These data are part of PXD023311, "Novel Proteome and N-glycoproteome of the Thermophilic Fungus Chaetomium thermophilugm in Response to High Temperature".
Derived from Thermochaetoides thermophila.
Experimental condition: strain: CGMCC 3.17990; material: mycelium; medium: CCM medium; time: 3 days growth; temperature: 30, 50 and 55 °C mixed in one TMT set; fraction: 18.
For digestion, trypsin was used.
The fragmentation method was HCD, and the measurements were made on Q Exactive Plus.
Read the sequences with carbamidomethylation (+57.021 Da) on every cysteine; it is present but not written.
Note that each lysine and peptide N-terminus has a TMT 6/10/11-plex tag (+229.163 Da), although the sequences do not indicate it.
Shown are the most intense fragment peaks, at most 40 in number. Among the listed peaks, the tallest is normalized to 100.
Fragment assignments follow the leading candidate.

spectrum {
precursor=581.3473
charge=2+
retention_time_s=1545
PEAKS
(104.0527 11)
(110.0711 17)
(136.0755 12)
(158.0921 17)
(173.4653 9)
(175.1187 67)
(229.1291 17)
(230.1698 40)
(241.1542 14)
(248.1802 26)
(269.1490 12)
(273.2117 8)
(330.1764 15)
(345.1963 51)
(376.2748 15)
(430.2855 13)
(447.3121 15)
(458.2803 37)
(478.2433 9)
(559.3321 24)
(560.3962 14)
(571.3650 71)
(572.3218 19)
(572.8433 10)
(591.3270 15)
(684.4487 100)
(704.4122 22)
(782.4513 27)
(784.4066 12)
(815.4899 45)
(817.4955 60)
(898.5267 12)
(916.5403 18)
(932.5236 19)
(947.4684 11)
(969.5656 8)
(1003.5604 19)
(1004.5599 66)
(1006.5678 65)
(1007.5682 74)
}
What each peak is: y1 (175.1187), y4 (478.2433), y5 (591.3270), y6 (704.4122), y7 (817.4955), b1 (345.1963), b2 (458.2803), b3 (571.3650), b4 (684.4487), b5 (815.4899), b6 (916.5403), y1-NH3 (158.0921), y2-NH3 (229.1291), y3-NH3 (330.1764), b6-H2O (898.5267), b7-H2O (969.5656), a2 (430.2855), Imm-M (104.0527), intact tag (230.1698)
Putative peptide: DILLMTAR
Conf.: 0.99
Molecular formula: C48[13C]4H93N12[15N]O14S
Monoisotopic mass: 1160.6790 Da
Intensity explained: 56%
Bonds covered: 7 of 7
Organism: Chaetomium thermophilum
Precursor neutral mass: 1160.680 Da
Order not fixed by the main ion series: none